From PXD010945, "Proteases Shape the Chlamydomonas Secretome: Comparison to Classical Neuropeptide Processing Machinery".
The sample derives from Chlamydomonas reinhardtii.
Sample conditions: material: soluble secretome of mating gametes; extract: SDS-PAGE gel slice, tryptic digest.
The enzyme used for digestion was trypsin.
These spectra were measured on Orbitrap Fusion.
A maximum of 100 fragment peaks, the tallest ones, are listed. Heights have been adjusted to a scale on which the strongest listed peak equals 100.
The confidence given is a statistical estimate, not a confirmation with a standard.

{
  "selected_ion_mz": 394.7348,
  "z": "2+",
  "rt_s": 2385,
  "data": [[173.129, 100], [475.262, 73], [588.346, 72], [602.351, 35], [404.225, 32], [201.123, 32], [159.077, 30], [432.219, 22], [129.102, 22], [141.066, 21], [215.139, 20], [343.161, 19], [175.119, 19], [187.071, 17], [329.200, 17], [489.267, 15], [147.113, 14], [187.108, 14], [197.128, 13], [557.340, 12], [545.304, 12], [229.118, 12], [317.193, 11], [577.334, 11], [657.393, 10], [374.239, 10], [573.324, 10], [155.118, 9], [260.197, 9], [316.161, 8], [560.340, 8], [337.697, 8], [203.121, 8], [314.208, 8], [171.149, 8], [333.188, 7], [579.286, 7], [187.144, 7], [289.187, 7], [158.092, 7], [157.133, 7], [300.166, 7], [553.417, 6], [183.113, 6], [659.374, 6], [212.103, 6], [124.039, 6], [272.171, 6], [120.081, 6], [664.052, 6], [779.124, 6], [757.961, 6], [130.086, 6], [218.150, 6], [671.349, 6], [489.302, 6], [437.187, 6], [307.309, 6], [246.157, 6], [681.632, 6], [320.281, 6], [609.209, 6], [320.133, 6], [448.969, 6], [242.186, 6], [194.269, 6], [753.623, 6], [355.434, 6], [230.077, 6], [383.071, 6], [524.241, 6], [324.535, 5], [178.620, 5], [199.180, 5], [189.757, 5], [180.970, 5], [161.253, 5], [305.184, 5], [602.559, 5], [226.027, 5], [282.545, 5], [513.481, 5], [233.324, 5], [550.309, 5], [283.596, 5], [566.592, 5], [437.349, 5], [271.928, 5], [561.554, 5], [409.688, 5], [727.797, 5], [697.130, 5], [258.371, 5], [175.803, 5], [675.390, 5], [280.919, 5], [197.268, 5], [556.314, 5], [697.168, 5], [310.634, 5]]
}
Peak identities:
- a(2), 173.129
- y(5), 475.262
- y(6), 588.346
- y(4), 404.225
- b(2), 201.123
- y(1), 175.119
- y(3)-17, 316.161
- b(3), 314.208
- y(3), 333.188
- y(1)-17, 158.092
- b(2)-18, 183.113
- y(2), 246.157
Peptide matches:
  SLLAASAR	99%
Modified residues: none; Matched intensity: 33%; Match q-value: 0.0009; Protein: Uncharacterized protein (CHLRE_12g497350v5, A0A2K3D3G3); Location: 133-140; Measured neutral mass: 787.455 Da; Order taken from the database: S1-L2